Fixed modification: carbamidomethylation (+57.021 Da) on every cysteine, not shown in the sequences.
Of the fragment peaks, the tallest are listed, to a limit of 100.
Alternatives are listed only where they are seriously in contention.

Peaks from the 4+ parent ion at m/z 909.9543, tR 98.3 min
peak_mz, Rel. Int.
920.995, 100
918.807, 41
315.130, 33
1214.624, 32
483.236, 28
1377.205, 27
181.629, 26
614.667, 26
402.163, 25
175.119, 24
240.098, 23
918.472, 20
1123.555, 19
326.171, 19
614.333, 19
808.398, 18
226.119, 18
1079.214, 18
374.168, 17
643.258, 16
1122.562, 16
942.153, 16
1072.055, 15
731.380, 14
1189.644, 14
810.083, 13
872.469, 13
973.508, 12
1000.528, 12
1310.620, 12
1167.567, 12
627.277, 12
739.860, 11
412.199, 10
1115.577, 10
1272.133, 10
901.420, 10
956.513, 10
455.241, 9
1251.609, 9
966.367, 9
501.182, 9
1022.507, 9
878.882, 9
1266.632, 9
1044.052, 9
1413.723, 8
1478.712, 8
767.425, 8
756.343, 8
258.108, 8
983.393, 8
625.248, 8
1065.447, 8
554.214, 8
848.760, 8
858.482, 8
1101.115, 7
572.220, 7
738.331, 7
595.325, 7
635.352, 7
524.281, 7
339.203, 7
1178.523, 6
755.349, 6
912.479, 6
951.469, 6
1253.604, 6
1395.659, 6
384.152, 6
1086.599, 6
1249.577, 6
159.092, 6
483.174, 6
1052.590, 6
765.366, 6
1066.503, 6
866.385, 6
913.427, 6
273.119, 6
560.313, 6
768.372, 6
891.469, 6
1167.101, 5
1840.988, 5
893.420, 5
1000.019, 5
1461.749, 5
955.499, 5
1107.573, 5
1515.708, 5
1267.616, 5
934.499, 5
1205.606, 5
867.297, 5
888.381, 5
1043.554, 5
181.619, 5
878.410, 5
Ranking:
#1 [+42.0106]-SQGSPGAWAPLDPTSGSSAPPNPFVHELHLSGLQR (prob. 99%)
Modified residues: acetylation on the N-terminus; Calculated mass: 3635.7757 Da; Protein match: Lysophosphatidylcholine acyltransferase 4 (Lpcat4, A0A3L7HFB2); Position in protein: 2-36
Matched peaks:
159.092,imm(W)
175.119,y1+
226.119,int PGA
240.098,b2-H2O+
258.108,b2+
273.119,int QGS
315.130,b3+
326.171,int PLD
374.168,a4+
384.152,b4-H2O+
402.163,b4+
412.199,int PGAW
483.236,int PGAWA
560.313,y5+
595.325,y10++
614.333,y16+++
614.667,y16+++ M+1
627.277,b7+
810.083,y23+++
866.385,b9-H2O+
872.469,y15++
912.479,y16-NH3++
918.472,y26+++
918.807,y26+++ M+1
920.995,y16++
942.153,y27+++
956.513,y17++
1043.554,y19++
1044.052,y19++ M+1
1052.590,y9+
1072.055,y20++
1079.214,y31+++
1115.577,y21++
1189.644,y10+
1214.624,y23++
1272.133,y24++
1377.205,y26++
1840.988,y16+

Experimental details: Organism(s): Cricetulus griseus. Sample conditions: strain: CHO-K1GS (non-antibody producing); material: cell pellet; medium: CD FortiCHO with 4 mM L-glutamine; treatment: cycloheximide before harvest; dose: 100 µg/ml for 5 min; time: 96 h (exponential phase). Protease: trypsin. Which instrument and fragmentation? Orbitrap Eclipse and HCD.